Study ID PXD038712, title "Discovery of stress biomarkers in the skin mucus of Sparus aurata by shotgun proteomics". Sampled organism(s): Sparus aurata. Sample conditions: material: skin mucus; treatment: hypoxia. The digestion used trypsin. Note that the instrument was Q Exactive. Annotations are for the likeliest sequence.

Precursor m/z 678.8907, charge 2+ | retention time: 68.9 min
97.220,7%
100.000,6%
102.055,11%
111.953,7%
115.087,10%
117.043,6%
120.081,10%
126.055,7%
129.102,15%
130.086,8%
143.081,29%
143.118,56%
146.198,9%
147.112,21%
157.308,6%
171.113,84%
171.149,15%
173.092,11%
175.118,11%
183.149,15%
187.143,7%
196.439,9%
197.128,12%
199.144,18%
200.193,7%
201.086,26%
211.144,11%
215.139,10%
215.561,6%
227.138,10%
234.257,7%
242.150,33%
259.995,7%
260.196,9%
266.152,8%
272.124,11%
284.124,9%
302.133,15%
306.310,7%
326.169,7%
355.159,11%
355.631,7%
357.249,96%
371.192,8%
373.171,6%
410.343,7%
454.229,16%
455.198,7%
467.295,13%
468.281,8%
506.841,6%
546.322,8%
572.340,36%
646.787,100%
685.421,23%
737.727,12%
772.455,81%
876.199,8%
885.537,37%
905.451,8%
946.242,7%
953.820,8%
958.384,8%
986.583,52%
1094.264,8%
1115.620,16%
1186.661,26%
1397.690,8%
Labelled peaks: y_1 at 147.112, y_2 at 260.196, y_3 at 357.249, y_5 at 572.340, y_6 at 685.421, y_7 at 772.455, y_8 at 885.537, y_9 at 986.583, y_10 at 1115.620, y_11 at 1186.661, b_2 at 171.113, b_3 at 242.150, b_4 at 371.192, y_1-H2O at 129.102, y_1-NH3 at 130.086, y_4-H2O at 467.295, y_4-NH3 at 468.281, b_5-H2O at 454.229, a_2 at 143.118, int AA-CO at 115.087, int AA at 143.081, int AE-CO at 173.092, int PL-CO at 183.149, int TL-CO at 187.143, int TL-H2O at 197.128, int AE at 201.086, int PL at 211.144, int TL at 215.139, int AAE at 272.124, int AET-H2O at 284.124, int AET at 302.133, int AAET at 373.171, immonium E at 102.055
Top candidate: VAAETLSLSQPLK, high
Mods: none | Formula: C60H105N15O20 | Theoretical neutral mass: 1355.7660 Da | Backbone bonds with an ion: 10 of 12 | Organism: Sparus aurata | Stretches of unproven order: V1-A2, S9-Q10